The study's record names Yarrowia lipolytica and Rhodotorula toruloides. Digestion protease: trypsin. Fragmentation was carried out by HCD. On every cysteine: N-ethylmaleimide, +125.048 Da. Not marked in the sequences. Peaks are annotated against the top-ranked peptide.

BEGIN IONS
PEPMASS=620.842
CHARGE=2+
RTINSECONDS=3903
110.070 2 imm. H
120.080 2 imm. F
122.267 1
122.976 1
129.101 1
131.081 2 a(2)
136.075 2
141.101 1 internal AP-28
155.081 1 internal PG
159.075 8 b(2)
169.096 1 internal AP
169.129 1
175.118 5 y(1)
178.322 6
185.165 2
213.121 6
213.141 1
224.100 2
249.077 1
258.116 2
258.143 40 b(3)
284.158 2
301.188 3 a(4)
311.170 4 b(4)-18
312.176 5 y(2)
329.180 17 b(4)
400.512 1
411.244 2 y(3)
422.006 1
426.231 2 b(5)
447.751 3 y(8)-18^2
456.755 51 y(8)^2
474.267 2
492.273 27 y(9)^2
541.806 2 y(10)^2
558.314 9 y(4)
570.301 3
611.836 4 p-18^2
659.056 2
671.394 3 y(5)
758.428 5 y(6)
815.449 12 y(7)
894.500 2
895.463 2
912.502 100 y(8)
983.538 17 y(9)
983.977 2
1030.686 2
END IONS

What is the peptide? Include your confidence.
TGVAPGSIFVHR (0.99)

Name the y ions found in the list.
y1, y2, y3, y4, y5, y6, y7, y8, y9 and y10.

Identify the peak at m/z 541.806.
m/z 541.806 is due to y(10)^2, that is, the last 10 residues (VAPGSIFVHR), charge 2+.

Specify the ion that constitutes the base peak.
m/z 912.502, ion y(8), the last 8 residues (PGSIFVHR), charge 1+.

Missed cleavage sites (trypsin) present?
None.